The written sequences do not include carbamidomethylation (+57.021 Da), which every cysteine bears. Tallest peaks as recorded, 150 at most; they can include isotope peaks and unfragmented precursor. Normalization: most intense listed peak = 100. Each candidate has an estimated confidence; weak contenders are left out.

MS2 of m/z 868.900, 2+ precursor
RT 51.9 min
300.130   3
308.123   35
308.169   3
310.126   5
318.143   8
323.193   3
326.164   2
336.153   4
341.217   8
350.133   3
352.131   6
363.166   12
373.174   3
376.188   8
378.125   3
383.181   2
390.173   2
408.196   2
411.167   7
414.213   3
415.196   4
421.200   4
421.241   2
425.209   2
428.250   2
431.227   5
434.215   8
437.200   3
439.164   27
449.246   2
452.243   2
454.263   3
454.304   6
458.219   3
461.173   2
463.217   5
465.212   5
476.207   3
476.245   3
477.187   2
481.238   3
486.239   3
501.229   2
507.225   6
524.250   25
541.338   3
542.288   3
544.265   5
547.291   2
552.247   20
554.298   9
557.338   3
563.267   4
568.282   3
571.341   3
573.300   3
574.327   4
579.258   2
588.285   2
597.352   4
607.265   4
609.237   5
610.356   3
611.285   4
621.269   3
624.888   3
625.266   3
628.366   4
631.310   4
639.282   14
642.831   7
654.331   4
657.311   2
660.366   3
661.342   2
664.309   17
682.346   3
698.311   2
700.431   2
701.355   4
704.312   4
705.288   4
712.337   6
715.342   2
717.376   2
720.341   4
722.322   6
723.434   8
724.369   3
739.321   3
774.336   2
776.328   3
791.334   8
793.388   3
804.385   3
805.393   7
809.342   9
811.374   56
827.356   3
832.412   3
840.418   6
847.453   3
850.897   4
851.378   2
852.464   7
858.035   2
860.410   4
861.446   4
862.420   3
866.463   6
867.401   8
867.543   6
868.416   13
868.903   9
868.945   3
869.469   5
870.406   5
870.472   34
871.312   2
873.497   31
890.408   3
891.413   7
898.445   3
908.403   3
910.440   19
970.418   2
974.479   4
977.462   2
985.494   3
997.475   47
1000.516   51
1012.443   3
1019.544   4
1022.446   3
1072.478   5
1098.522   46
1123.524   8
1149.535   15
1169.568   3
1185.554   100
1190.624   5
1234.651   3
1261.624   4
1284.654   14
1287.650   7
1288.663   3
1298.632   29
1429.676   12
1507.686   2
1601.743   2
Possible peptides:
1. SGYMLSTSVFTECVR (confidence 99%)
Formula: C74H117N19O25S2 | Monoisotopic mass: 1735.7909 Da | Cleavages seen: 9 of 14 | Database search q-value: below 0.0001 | Measured neutral mass: 1735.785 Da | Order taken from the database: S1-Y3, T11-E12, C13-R15
Identified fragments:
  308.12 b3
  352.13 int. GYM
  408.20 int. YML
  411.17 a4
  434.22 y3
  439.16 b4
  465.21 int. GYML
  524.25 a5
  552.25 b5
  611.29 a6
  621.27 b6-H2O
  639.28 b6
  664.31 y5
  715.34 y12^2
  722.32 b7-H2O
  809.34 b8-H2O
  811.37 y6
  827.36 b8
  868.90 parent^2
  910.44 y7
  997.48 y8
  1098.52 y9
  1185.55 y10
  1298.63 y11
  1429.68 y12

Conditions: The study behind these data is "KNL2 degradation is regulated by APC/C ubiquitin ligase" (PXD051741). The sample is from Arabidopsis thaliana. Conditions of this sample: extract: IgG bead affinity purification, in-gel tryptic digest. The protease used was trypsin. The mass spectrometer used for acquisition was maXis.